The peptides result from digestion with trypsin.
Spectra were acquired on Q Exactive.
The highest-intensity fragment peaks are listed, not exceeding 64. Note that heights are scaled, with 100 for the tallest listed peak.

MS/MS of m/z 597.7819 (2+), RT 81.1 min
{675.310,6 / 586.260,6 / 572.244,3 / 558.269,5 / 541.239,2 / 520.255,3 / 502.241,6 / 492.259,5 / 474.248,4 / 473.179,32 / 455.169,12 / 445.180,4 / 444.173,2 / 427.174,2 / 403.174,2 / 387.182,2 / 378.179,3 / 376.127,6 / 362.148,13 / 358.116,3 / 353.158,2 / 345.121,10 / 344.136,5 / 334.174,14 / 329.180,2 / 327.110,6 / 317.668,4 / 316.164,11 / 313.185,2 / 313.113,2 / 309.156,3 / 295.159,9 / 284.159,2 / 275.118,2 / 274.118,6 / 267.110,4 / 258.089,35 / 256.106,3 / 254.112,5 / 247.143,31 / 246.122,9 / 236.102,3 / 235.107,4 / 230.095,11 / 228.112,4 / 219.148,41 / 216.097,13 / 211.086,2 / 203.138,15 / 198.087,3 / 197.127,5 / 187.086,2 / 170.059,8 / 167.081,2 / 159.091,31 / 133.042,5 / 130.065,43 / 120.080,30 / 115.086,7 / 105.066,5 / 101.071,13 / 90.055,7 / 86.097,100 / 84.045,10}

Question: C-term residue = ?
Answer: A (alanine).

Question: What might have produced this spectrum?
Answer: VFSWPC(cam)SQIA
Estimated confidence: 0.99

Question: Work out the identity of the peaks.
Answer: imm(L/I) at 86.097, a2 at 219.148, int(PC(cam)) at 258.089, int(PC(cam)SQ) at 473.179, imm(W) at 159.091, b2 at 247.143, imm(F) at 120.080, y2 at 203.138, b3 at 334.174, imm(Q) at 101.071, int(SQ) at 216.097, b3-H2O at 316.164, int(PC(cam)-CO) at 230.095, imm(Q-NH3) at 84.045, int(PC(cam)S) at 345.121, int(SW-CO) at 246.122, y1 at 90.055, int(PC(cam)S-H2O) at 327.110, int(SW) at 274.118, b4-H2O at 502.241, int(PC(cam)SQI) at 586.260, y6 at 675.310, int(C(cam)SQ) at 376.127, imm(C(cam)) at 133.042, a4 at 492.259, int(FS) at 235.107, int(SW-H2O) at 256.106, b4 at 520.255, int(SQ-H2O) at 198.087, int(C(cam)SQ-H2O) at 358.116, int(SQI) at 329.180, y3-H2O at 313.185

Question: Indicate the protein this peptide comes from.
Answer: Nitrogen regulatory protein P-II (NITMOv2_3722, A0A0K2GGY9), residues 92 to 101.

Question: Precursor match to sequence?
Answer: The calculated value is m/z 597.7842, and the resulting error is -3.9 ppm.

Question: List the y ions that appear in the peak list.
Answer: y1, y2 and y6.

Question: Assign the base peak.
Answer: That peak, m/z 86.097, is imm(L/I): the immonium ion of leucine or isoleucine.